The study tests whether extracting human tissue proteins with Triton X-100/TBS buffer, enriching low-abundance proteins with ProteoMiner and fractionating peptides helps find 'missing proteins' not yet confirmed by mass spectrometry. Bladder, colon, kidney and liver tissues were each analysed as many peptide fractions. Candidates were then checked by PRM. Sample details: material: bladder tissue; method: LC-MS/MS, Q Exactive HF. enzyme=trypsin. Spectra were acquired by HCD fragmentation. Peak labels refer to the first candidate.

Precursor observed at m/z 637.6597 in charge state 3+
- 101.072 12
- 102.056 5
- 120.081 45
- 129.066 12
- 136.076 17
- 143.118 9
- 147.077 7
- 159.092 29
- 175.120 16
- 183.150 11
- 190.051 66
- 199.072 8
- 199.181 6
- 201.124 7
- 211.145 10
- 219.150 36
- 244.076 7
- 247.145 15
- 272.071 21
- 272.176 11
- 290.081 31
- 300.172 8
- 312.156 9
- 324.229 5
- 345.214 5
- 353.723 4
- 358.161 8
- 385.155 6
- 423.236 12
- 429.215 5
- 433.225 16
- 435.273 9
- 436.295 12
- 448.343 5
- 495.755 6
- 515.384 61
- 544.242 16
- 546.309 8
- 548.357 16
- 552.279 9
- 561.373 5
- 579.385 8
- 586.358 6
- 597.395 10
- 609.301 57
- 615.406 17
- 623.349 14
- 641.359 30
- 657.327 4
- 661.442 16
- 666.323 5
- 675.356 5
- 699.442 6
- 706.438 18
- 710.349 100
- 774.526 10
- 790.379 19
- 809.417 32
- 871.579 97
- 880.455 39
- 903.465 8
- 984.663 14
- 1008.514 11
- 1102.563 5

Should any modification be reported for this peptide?
No modification to report.

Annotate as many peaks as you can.
ion	m/z
y1 +R	175.120
y3 +TF	423.236
y4 +E	552.279
y5 +G	609.301
y6 +T	710.349
y7 +V	809.417
y8 +A	880.455
y9 +Q	1008.514
b2 +FV	247.145
b3 +W	433.225
b4 +L	546.309
b5 +E	675.356
b6 +D	790.379
b7 +I	903.465
b9 +QA	1102.563
y9-H2O^2	495.755
a2	219.150
int. VT	201.124
int. WL-CO	272.176
int. WL	300.172
int. LED	358.161
int. WLE	429.215
int. WLED	544.242
immonium Q	101.072
immonium E	102.056
immonium F	120.081
immonium W	159.092

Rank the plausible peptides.
FVWLEDIQAVTGETFR
Match confidence: confident, 99%
Next best: none close